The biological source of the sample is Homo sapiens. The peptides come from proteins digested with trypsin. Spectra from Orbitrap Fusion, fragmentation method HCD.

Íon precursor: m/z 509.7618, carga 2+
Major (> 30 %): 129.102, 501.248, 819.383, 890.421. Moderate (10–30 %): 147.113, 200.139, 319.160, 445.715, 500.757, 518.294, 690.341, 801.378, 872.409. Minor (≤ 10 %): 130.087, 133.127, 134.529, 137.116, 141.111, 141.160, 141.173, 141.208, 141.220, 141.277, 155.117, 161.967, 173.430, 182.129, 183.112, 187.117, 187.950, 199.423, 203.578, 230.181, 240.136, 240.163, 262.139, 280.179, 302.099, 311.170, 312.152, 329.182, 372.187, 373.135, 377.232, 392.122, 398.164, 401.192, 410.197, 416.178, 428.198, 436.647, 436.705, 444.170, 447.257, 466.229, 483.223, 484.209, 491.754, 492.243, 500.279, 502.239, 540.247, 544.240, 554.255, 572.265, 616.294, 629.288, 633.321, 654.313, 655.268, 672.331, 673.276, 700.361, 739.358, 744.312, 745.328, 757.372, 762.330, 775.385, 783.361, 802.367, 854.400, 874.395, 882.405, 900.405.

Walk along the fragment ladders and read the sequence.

The neutral mass of the precursor (m/z 509.7618, 2+) is 1017.509 Da.

The y ladder begins at 19.018 (water plus a proton) and is read from the C-terminus:
y1 147.113: +128.095 = K
y2 262.139: +115.026 = D
y3 319.160: +57.021 = G
y4 447.257: +128.097 = K
y5 518.294: +71.037 = A
y6 633.321: +115.027 = D
y7 690.341: +57.020 = G
y8 819.383: +129.042 = E
y9 890.421: +71.038 = A
The gap from the last y ion to the whole peptide (MH+) is 128.10, which corresponds to K

Reading the b ions from the N-terminus, with a proton (1.007) as the start:
b2 200.139: +199.132 = possibly A + K
b3 329.182: +129.043 = E
b? 572.265: +243.083 = possibly D + Q, or E + N, or G + W
b? 700.361: +128.096 = K
b? 872.409: +172.048 = possibly D + G
Last b ion to whole peptide (MH+, less water): 128.10 = K

Matched to KAEGDAKGDK, 1017.509 Da calc.

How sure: confident, 99%
Labelled peaks:
129.102: y1-H2O
130.087: y1-NH3
147.113: y1
182.129: b2-H2O
183.112: b2-NH3
200.139: b2
262.139: y2
302.099: int EGD
311.170: b3-H2O
312.152: b3-NH3
319.160: y3
329.182: b3
372.187: int GDAK
373.135: int AEGD
401.192: y8-H2O 2+
410.197: y8 2+
428.198: b9-NH3 2+
436.705: b9 2+
445.715: y9 2+
447.257: y4
483.223: b5-H2O
484.209: b5-NH3
500.279: y5-H2O
500.757: precursor-H2O 2+
501.248: precursor-NH3 2+
518.294: y5
554.255: b6-H2O
572.265: b6
616.294: y6-NH3
633.321: y6
672.331: y7-H2O
690.341: y7
700.361: b7
801.378: y8-H2O
819.383: y8
854.400: b9-H2O
872.409: b9
890.421: y9